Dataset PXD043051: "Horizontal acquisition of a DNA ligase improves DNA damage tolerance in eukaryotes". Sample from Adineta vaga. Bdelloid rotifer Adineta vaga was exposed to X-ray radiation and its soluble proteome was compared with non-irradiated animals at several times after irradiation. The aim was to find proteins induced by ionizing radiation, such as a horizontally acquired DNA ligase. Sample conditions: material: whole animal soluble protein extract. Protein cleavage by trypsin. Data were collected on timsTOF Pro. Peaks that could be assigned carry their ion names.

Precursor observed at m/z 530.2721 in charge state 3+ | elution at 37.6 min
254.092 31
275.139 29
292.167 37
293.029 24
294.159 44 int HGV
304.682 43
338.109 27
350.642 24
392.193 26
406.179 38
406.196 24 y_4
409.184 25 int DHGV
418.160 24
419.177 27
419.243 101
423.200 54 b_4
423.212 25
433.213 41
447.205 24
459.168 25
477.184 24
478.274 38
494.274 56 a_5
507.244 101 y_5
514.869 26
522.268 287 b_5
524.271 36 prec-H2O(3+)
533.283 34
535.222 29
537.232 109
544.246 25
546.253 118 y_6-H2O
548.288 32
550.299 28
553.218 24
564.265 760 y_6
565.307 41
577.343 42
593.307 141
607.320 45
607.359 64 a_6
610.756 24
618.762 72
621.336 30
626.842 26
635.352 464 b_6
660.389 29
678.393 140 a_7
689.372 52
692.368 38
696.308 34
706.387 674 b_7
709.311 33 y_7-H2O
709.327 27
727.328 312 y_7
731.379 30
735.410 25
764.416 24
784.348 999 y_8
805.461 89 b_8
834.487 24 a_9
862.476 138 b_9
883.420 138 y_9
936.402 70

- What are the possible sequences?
  LDHGVLAVGYGTDSGK
Assignment confidence: firm, 99%
Other contenders: none